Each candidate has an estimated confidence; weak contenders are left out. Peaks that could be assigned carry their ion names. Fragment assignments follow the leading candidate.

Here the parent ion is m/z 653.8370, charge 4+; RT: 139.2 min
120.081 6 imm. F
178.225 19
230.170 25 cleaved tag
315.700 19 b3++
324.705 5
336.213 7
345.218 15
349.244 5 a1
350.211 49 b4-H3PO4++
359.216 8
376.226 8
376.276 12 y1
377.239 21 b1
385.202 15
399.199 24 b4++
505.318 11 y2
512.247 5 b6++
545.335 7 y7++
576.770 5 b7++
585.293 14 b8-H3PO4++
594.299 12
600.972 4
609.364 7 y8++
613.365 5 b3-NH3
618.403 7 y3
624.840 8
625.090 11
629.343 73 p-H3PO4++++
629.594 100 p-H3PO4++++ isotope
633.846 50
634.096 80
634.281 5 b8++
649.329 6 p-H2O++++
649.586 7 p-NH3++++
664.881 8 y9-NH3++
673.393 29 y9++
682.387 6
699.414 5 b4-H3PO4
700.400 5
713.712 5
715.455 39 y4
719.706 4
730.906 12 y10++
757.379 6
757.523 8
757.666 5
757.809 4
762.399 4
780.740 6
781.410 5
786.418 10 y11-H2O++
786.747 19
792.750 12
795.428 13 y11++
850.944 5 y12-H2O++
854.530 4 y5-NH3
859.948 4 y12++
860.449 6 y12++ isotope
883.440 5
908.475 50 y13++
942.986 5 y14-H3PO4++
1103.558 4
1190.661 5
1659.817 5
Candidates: {"(+229.16)-FPRS(+79.97)PEEDQQAFRPLEK(+229.16)": "99%"}
Elemental formula: C108[13C]8H181N28[15N]2O36P
Calculated monoisotopic mass: 2611.3201 Da
Precursor mass error: -0.5 ppm
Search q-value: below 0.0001
Organism: Mus musculus

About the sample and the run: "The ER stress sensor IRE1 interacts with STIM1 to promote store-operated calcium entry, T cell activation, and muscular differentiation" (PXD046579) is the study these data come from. Sample organism: Mus musculus. The protease here was trypsin. Data were collected with HCD fragmentation on Orbitrap Fusion Lumos.